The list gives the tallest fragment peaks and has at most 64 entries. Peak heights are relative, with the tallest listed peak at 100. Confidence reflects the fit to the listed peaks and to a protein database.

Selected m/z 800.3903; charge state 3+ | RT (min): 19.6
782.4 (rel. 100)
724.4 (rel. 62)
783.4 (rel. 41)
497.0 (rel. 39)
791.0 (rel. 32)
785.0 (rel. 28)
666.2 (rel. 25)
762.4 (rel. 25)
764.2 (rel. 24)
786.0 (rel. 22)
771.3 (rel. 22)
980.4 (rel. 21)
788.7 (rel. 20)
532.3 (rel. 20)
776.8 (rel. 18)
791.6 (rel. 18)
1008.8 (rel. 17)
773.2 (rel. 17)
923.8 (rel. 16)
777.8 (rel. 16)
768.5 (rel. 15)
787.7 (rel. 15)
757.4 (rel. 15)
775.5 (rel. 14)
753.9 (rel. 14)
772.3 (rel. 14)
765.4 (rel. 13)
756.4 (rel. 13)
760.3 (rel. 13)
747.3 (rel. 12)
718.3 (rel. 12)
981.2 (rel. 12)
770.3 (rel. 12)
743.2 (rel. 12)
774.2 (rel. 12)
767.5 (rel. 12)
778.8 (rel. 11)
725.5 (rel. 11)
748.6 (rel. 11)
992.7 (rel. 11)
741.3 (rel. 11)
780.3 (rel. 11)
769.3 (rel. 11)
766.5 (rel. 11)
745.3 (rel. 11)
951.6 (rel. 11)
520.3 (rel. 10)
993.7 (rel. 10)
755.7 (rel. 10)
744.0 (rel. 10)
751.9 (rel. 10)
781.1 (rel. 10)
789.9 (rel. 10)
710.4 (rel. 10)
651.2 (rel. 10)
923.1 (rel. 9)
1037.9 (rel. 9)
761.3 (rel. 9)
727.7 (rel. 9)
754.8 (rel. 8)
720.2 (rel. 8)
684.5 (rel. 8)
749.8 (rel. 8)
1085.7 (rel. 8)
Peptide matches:
1. GGGGPGGGGPGGGSAGGPSQPPGGGGPGIRK via the M+1 peak | 0.50
2. other | 0.50
Precursor neutral mass: 2398.149 Da (M+1 peak)
Annotated peaks: b8 or y11^2+ 497.0, b10 651.2, y7 684.5, y27^3+ or y8-NH3 724.4, y8 741.3, b12-H2O 747.3, y22^2+ 923.1, y23^2+ 951.6, b15 or y24^2+ 980.4, y11 992.7, y25^2+ 1008.8, y27^2+ 1085.7

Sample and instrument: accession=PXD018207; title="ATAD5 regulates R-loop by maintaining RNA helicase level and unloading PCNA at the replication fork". The specimen is from Homo sapiens. Proteins were digested with trypsin. For these measurements the instrument was Orbitrap Fusion Lumos and fragmentation was done by CID. Fragment masses are of low resolution, good to about 0.5 m/z.